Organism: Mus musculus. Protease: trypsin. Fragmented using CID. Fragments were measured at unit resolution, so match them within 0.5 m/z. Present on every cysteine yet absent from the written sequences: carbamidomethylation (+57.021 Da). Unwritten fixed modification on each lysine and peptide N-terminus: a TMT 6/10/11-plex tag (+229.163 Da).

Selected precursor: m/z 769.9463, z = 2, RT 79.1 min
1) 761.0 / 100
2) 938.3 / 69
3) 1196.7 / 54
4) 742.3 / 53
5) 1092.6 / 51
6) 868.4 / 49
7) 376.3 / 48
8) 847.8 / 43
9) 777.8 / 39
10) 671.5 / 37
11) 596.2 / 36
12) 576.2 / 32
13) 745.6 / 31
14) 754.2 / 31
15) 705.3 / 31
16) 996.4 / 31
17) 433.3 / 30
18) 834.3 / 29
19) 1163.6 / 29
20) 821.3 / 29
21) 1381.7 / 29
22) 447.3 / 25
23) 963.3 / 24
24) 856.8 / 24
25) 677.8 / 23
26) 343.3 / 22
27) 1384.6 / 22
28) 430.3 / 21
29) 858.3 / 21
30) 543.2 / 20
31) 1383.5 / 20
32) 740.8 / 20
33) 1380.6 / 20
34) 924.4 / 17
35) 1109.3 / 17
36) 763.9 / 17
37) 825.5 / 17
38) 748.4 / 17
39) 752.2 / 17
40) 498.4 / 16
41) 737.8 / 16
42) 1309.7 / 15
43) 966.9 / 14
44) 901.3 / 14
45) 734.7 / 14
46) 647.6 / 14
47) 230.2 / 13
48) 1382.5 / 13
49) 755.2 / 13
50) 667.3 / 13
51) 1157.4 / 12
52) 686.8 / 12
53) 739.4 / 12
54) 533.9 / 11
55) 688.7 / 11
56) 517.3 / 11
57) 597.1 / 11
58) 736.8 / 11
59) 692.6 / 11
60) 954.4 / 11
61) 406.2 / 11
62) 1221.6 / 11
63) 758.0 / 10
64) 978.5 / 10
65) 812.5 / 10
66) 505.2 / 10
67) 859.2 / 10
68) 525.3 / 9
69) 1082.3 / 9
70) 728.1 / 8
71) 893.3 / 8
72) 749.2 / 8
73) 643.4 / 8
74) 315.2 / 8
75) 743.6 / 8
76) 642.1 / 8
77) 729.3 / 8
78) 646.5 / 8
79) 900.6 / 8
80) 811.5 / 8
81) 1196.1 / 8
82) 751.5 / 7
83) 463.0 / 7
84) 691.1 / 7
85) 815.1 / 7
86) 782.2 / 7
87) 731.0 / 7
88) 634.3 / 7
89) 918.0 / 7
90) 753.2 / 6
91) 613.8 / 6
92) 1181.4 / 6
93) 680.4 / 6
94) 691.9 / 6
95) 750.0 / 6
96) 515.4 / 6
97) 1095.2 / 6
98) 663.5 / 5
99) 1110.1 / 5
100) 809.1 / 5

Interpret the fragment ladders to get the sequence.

With a charge of 2+, the precursor at m/z 769.9463 amounts to 1537.878 Da as a neutral molecule.

Start at 19.018 (water plus a proton) and follow the y series from the C-terminus:
y1 376.3: +357.3 = K(+229.16)
y2 447.3: +71.0 = A
y3 576.2: +128.9 = E
y4 705.3: +129.1 = E
y5 868.4: +163.1 = Y
y6 996.4: +128.0 = Q
y8 1196.7: +200.3 = a gap that could be A + E, or L/I + S, or T + V
From the last y ion up to MH+: 342.2 = L/I with the terminal +229.16

b series, N-terminal end first, starting from the mass of a proton (1.007):
b1 343.3: +342.3 = L/I with the terminal +229.16
b2 430.3: +87.0 = S
b3 543.2: +112.9 = L/I
b4 671.5: +128.3 = Q
b5 834.3: +162.8 = Y
b6 963.3: +129.0 = E
b7 1092.6: +129.3 = E
b8 1163.6: +71.0 = A
Interval from the last b ion to the full peptide (MH+ less H2O): 357.3 = K(+229.16)

Result: LSLQYEEAK, 1537.876 Da (calculated). The mass differences alone cannot distinguish L from I.

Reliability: very strong, 99%
Labelled peaks:
mz,ion
315.2,a1
343.3,b1
376.3,y1
430.3,b2
447.3,y2
515.4,a3
525.3,b3-18
543.2,b3
576.2,y3
671.5,b4
705.3,y4
761.0,precursor-18^2
834.3,b5
868.4,y5
963.3,b6
978.5,y6-18
996.4,y6
1092.6,b7
1163.6,b8
1196.7,y8